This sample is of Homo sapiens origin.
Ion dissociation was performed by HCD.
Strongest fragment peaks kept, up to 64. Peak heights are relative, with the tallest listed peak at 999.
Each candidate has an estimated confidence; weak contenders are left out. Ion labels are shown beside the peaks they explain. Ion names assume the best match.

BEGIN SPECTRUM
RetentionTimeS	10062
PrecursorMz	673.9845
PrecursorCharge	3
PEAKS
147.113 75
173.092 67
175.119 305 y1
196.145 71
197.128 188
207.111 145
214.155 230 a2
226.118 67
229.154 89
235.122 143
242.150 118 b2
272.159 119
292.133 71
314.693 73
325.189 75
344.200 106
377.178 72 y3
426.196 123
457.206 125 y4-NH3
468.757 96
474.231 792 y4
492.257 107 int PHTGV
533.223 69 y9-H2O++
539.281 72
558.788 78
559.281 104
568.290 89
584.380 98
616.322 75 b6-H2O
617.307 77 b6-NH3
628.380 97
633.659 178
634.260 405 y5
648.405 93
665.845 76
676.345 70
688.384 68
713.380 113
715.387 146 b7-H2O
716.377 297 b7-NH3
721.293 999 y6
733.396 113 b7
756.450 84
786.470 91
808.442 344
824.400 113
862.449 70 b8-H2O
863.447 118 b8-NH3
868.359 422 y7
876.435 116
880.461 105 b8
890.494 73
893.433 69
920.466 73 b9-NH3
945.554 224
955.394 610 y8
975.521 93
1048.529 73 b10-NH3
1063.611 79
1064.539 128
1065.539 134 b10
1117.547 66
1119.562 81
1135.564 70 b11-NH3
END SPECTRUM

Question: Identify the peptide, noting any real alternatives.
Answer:
1. QLPHTGVFGQSFSC(cam)PSDR 99%

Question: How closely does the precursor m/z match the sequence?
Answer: The mass error is +2.4 ppm, as the calculated m/z is 673.9829.